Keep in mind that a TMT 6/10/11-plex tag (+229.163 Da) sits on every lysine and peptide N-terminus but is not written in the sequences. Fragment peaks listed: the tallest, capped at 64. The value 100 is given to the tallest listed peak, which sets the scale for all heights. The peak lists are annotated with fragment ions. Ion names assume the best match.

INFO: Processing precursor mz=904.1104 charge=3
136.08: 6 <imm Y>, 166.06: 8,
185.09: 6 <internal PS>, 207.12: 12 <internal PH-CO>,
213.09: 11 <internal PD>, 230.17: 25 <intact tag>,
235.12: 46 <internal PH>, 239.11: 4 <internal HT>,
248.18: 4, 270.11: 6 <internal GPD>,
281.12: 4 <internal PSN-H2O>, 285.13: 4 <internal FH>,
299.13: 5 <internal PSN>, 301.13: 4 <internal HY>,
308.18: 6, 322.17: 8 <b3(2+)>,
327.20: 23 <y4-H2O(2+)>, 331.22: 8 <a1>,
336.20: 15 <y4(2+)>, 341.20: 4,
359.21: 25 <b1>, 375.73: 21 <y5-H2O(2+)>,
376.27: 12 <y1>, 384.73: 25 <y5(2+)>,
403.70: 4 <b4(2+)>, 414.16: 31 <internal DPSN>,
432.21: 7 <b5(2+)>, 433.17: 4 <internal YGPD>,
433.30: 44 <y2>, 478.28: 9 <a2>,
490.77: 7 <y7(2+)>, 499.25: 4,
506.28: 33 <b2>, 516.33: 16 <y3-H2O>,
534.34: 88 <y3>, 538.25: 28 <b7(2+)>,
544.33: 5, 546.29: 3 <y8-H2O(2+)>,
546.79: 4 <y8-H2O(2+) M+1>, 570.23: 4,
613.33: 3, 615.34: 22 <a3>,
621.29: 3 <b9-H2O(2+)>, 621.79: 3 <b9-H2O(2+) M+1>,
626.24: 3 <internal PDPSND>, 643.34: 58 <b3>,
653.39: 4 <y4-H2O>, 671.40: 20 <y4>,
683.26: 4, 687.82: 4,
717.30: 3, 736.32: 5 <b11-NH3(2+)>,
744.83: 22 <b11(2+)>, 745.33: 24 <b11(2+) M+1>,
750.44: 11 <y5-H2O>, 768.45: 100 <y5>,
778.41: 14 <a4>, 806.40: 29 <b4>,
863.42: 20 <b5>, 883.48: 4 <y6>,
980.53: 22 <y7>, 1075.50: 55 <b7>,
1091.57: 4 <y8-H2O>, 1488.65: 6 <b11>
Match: EFHYGPDPSNDIEPDPHTGK (99%)
Elemental formula: C115[13C]8H178N28[15N]2O39
Calculated mass: 2709.3077 Da
Precursor mass error: +0.6 ppm
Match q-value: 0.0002
Protein: Endoplasmic reticulum protein 44, isoform A (ERp44, Q95TL8)
Species: Drosophila melanogaster
Neutral mass: 2709.309 Da
Order not shown by the fragments: P6-D7, P8-D11, I12-E13

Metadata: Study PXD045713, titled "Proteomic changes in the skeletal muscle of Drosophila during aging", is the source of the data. organism=Drosophila melanogaster. Recorded for this sample: run type: fraction series; strain: w1118; material: thorax (skeletal muscle), male; mixed conditions: age 1 week and 8 weeks; fraction: 2. Enzyme: trypsin. Recorded with HCD fragmentation (instrument: Orbitrap Fusion).